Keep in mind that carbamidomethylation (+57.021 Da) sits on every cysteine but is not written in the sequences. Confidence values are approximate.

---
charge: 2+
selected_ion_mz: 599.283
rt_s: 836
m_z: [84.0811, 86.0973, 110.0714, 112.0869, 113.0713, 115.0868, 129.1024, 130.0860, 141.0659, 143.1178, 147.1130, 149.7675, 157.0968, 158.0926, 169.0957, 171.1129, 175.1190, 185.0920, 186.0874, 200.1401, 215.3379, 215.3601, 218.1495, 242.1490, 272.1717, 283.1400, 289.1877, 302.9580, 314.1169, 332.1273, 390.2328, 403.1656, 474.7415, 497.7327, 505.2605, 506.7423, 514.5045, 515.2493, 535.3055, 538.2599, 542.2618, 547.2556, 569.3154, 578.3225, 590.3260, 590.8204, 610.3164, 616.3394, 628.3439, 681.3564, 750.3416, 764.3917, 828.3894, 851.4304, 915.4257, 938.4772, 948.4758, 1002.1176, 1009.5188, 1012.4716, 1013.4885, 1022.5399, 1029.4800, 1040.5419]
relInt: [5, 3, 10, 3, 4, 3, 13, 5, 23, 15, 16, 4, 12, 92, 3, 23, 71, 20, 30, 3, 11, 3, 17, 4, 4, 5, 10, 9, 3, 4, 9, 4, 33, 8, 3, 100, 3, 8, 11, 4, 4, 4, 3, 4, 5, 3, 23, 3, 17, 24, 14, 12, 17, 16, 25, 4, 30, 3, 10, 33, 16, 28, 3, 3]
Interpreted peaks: 84.0811 [Imm-K-NH3] | 129.1024 [y1-H2O] | 130.0860 [y1-NH3] | 147.1130 [y1] | 157.0968 [int(PS-CO)] | 158.0926 [a2] | 169.0957 [int(AP)] | 185.0920 [int(PS)] | 186.0874 [b2] | 200.1401 [y2-H2O] | 218.1495 [y2] | 283.1400 [b3] | 289.1877 [y3] | 314.1169 [int(PSM[Oxidation]-H2O)] | 332.1273 [int(PSM[Oxidation])] | 390.2328 [y4] | 403.1656 [int(APSM[Oxidation])] | 474.7415 [y10-CH4SO++] | 497.7327 [y10-H2O++] | 506.7423 [y10++] | 542.2618 [y11++] | 610.3164 [y6] | 681.3564 [y7] | 764.3917 [y8-CH4SO] | 828.3894 [y8] | 851.4304 [y9-CH4SO] | 915.4257 [y9] | 948.4758 [y10-CH4SO] | 1012.4716 [y10]
Likeliest peptide: NAPSM[Oxidation]AGYTAAK, probability 0.99
Mods: oxidation on M5
Molecular formula: C50H80N14O18S
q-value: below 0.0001
Organism: Frankia alni
Precursor neutral mass: 1196.551 Da
Order not shown by the fragments: G7-Y8

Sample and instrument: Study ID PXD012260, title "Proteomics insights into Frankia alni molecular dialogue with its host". This one is from Frankia alni ACN14a. Protease for the digest: trypsin. Instrument = Q Exactive.